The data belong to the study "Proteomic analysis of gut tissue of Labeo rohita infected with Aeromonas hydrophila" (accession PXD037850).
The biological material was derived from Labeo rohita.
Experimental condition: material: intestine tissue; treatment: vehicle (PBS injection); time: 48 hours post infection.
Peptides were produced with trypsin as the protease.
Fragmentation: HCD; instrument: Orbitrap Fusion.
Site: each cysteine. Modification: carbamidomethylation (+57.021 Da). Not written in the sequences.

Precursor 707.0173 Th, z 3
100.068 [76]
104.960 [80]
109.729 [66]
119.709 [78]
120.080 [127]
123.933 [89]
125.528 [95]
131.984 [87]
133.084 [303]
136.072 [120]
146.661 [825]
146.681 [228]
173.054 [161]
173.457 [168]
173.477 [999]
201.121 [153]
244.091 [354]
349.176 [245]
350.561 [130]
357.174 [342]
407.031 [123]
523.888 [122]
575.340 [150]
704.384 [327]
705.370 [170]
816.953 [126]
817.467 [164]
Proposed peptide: [Carbamyl]-EAIAGAGTDEACLIEILSSR
Conf.: possible
Not ruled out: none close
Neutral mass: 2118.030 Da
Assigned peaks:
244.091,b2
357.174,b3
704.384,y6
349.176,y3
817.467,y7
173.054,b1
575.340,y5